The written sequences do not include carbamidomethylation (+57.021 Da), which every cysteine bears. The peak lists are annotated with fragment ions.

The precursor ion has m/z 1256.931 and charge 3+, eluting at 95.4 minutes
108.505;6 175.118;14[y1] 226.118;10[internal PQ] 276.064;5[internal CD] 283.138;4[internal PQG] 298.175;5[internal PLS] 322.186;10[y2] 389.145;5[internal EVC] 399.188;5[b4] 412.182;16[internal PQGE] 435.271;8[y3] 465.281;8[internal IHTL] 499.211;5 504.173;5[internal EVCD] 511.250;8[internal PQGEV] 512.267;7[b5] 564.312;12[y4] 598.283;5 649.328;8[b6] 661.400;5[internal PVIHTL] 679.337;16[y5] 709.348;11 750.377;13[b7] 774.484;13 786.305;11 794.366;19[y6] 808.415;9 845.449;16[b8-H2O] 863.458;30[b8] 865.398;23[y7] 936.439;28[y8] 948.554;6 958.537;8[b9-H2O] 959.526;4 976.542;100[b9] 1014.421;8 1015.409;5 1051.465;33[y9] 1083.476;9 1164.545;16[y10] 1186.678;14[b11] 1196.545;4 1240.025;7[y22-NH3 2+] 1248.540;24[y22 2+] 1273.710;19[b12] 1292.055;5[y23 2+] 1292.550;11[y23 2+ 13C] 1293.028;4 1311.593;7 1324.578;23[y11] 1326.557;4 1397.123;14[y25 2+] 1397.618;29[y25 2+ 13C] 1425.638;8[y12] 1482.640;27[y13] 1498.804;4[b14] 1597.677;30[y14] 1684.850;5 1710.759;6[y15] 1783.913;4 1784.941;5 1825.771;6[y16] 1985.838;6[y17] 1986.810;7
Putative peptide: SDPVIHTLLPLSPQGEVCDIN[Deamidated]GTCLDAADDELFR - near certain, 99%
Chemical formula: C161H254N42O58S2 | Matched intensity: 84% | Bond coverage: 26 of 33 | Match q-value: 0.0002 | Residues the ladder does not order: S1-V4, P10-L11, P13-Q14, G15-V17

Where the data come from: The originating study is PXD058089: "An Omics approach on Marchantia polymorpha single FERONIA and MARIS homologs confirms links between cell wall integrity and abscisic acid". The analysed material came from Marchantia polymorpha. Conditions of this sample: run type: fraction series; material: thallus with rhizoids; pooled conditions: Tak-1, Tak-2, Mpfer-1, Mpmri-1; extract: strong cation exchange fractionation; fraction: SCX fraction 7. Peptides were produced with trypsin as the protease. MS instrument: Q Exactive Plus | fragmentation: HCD.